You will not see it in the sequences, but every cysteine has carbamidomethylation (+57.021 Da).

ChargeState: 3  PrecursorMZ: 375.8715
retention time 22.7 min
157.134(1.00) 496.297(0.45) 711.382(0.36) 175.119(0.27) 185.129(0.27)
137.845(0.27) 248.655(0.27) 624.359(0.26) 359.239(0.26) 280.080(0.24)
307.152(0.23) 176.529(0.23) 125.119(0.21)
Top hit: ALETSQHIAR
Match probability: 0.99
Runners-up: n/a
Modified residues: none | Calculated mass: 1124.5938 Da | Mass error: -1.0 ppm | Share of listed intensity explained: 73% | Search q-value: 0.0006
Fragment annotation:
175.119	y1
359.239	y3
496.297	y4
248.655	y4²⁺
624.359	y5
711.382	y6
185.129	b2
157.134	a2

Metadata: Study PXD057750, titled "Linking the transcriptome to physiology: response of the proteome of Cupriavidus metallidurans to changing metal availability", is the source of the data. This one is from Cupriavidus metallidurans CH34. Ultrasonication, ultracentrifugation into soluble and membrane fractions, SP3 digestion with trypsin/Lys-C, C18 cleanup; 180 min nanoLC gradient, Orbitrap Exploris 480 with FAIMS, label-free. Experimental condition: medium: Tris-buffered mineral salt medium with sodium gluconate. Digestion was done with trypsin. Recorded with HCD fragmentation (instrument: Orbitrap Exploris 480).